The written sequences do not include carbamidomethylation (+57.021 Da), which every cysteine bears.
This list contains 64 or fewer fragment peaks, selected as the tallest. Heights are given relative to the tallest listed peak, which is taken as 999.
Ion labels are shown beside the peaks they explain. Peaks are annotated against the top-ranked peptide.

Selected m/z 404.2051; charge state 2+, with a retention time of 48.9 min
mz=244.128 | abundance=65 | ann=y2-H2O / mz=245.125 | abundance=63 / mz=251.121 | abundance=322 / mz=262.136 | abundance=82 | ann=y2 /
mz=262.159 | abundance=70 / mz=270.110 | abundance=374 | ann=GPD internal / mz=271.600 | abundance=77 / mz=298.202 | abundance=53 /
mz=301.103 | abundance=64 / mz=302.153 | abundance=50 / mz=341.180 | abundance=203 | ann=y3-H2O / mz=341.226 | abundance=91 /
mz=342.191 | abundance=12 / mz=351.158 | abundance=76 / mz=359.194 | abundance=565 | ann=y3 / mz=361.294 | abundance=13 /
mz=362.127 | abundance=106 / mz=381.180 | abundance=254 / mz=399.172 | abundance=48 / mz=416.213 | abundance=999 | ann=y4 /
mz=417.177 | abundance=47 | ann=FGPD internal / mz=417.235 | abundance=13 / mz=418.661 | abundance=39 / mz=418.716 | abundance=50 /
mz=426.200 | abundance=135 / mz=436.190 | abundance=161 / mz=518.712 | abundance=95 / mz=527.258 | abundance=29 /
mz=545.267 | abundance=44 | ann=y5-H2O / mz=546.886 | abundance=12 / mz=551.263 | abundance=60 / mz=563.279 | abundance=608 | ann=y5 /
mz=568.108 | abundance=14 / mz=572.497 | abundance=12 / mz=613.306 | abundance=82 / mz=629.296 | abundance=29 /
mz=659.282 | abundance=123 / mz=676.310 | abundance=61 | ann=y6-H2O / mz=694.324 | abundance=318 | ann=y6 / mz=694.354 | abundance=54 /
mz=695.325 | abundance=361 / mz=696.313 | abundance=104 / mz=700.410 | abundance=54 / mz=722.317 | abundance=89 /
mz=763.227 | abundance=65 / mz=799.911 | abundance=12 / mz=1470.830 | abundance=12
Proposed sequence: IMFGPDK, 0.99
Molecular formula: C37H58N8O10S; Precursor mass error: -5.0 ppm; Bond coverage: 5 of 6; Source protein: Calnexin homolog (cal1, P36581); Neutral mass: 806.396 Da

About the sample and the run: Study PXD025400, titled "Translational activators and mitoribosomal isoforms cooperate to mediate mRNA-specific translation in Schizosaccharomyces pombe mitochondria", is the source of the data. Biological source: Schizosaccharomyces pombe 927. Experimental condition: material: mitochondria; extract: anti-cMyc immunoprecipitate. Cleaved with trypsin. The spectra were recorded on timsTOF Pro.